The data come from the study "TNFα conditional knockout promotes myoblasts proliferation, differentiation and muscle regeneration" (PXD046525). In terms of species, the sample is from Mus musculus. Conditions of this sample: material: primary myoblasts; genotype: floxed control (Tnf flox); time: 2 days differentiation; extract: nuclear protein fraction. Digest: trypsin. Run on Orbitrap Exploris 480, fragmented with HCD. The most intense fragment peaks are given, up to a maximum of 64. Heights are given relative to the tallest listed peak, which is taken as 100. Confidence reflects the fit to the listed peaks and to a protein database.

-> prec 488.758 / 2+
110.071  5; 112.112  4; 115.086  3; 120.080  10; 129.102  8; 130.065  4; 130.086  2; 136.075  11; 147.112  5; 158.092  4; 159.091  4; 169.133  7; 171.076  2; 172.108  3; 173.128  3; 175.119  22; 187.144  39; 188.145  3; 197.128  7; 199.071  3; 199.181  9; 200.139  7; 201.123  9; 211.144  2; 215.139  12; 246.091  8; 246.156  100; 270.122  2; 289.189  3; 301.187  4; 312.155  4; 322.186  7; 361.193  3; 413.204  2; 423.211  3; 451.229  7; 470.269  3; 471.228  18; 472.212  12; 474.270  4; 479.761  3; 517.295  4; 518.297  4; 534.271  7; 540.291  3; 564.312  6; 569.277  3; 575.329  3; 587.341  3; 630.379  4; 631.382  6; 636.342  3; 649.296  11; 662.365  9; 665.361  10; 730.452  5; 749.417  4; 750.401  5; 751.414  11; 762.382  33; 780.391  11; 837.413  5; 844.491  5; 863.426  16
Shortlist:
1. [Delta:H(2)C(2)]-IGDTIEFR (likely, 75%)
Matched peaks: 175.119 y1 +R, 322.186 y2 +F, 451.229 y3 +E, 564.312 y4 +I, 665.361 y5 +T, 780.391 y6 +D, 837.413 y7 +G, 197.128 b2 +[Delta:H(2)C(2)]-IG, 312.155 b3 +D, 413.204 b4 +T, 158.092 y1-NH3, 762.382 y6-H2O, 112.112 a1, 169.133 a2, 479.761 precursor-H2O²⁺, 120.080 immonium F